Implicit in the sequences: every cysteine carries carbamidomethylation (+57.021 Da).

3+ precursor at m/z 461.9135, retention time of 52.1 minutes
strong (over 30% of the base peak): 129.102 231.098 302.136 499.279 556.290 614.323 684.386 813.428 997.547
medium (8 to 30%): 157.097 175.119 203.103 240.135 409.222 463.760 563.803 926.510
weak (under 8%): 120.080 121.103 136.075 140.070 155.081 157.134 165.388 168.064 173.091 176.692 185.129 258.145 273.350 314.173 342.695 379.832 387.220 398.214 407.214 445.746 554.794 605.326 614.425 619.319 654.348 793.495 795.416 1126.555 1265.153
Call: GVTEAIEKFSFR, probability 99%
Molecular formula: C63H98N16O19; Mass error: -0.5 ppm; Bonds covered: 9 of 11; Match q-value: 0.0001; Protein's organism: Homo sapiens; Observed mass: 1382.719 Da
Peak assignments:
  175.119 y1
  409.222 y3
  556.290 y4
  684.386 y5
  342.695 y5^2
  813.428 y6
  407.214 y6^2
  926.510 y7
  463.760 y7^2
  997.547 y8
  499.279 y8^2
  563.803 y9^2
  614.323 y10^2
  157.097 b2
  258.145 b3
  795.416 y6-H2O
  398.214 y6-H2O^2
  554.794 y9-H2O^2
  605.326 y10-H2O^2
  240.135 b3-H2O
  129.102 a2
  157.134 internal AI-CO
  185.129 internal AI
  203.103 internal TE-CO
  231.098 internal TE
  302.136 internal TEA
  314.173 internal EAI
  120.080 imm. F

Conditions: Organism of origin: Homo sapiens. Sample conditions: strain: HAP1; material: cells; genotype: ADO knockout, transfected with JUNB-FLAG plasmid; health: chronic myelogenous leukemia derived cell line; treatment: non-targeting control siRNA; dose: 25 nM siRNA; medium: IMDM; extract: JUNB-FLAG immunoprecipitation (Flag-Trap), Arg-C digest. Mass spectrometer Orbitrap Eclipse, fragmentation HCD.